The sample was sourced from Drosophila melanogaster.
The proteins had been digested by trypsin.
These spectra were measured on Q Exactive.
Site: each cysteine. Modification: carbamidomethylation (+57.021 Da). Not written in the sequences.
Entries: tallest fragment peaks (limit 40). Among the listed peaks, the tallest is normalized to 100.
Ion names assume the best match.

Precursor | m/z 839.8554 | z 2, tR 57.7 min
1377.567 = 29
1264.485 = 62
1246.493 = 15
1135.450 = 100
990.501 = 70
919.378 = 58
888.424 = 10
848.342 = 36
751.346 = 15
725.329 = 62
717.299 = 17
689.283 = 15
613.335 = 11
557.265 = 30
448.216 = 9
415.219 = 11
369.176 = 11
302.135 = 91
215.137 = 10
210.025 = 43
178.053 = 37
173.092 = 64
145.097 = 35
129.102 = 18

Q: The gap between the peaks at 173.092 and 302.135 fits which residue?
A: The peaks are 129.043 apart, matching glutamate (E) with residue mass 129.043.

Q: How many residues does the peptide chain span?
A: Residues: 15.

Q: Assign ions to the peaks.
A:
129.102 → y1-H2O
145.097 → a2
173.092 → b2
302.135 → b3
415.219 → b4
557.265 → y5
689.283 → y12^2
717.299 → y6
848.342 → y7
919.378 → y8
1135.450 → y10
1246.493 → y11-H2O
1264.485 → y11
1377.567 → y12

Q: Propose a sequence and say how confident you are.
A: TAELESEAMCHEGSK
Reliability: almost certain

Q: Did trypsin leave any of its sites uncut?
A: Missed sites: 0.

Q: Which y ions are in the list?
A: y5, y6, y7, y8, y10, y11 and y12.

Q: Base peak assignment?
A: At m/z 1135.450 the ion is y10, which denotes the last 10 residues (SEAMCHEGSK), charge 1+.